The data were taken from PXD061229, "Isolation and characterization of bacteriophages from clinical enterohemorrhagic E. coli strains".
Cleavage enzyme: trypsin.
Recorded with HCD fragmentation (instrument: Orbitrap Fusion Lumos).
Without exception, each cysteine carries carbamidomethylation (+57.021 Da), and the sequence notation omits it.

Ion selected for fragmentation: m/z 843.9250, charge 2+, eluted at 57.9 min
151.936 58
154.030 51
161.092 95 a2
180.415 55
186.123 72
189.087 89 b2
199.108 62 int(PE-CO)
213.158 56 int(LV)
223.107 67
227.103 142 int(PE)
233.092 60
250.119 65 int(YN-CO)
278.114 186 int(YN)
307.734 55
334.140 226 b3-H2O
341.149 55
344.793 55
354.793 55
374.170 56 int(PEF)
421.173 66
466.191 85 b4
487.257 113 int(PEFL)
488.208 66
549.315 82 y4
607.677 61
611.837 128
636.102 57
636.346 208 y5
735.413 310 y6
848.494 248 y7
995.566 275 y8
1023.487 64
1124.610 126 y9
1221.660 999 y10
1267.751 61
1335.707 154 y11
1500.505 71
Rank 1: TSYNPEFLVSNFIR [99%]
Modified residues: none
Formula: C78H115N19O23
Calculated mass: 1685.8413 Da